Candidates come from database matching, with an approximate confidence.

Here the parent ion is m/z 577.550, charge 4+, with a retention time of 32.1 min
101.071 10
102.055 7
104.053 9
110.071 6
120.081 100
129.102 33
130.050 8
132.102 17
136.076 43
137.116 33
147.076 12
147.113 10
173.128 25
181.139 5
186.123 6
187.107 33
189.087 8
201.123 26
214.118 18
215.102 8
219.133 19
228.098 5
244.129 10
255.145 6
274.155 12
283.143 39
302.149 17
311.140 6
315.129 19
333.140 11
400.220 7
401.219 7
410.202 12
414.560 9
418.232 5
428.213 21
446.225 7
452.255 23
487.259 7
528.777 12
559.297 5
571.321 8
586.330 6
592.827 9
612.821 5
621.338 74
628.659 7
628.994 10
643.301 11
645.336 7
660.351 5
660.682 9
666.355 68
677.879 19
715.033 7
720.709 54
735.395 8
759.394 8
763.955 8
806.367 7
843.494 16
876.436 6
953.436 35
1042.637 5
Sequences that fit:
  FYLREEDIGKNRAEVSQPR [secure, 99%]
Modified residues: none | Protein's organism: Homo sapiens | Observed mass: 2306.171 Da
Explained peaks:
- imm. Q, 101.071
- imm. E, 102.055
- imm. F, 120.081
- imm. Y, 136.076
- internal GK, 186.123
- internal VS, 187.107
- y2-NH3, 255.145
- a2, 283.143
- b2, 311.140
- y11^3, 414.560
- y12^3, 452.255
- y4, 487.259
- y9^2, 528.777
- y5, 586.330
- y10^2, 592.827
- y11-NH3^2, 612.821
- y11^2, 621.338
- y16^3, 628.659
- y16^3 isotope, 628.994
- y17^3, 666.355
- y12^2, 677.879
- y18^3, 720.709
- y13^2, 735.395
- b7, 953.436

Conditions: Sample organism: Homo sapiens. SILAC-labelled cell lysates mixed, limited proteolysis with proteinase K followed by trypsin (double digestion) or trypsin only (single digestion); bottom-up LC-MS/MS on a Q Exactive, three technical injections per biological replicate. Experimental condition: material: cell lysate; method: SILAC, Q Exactive; silac pair: MCF-10A vs MCF-7. Note that fragmentation was by HCD.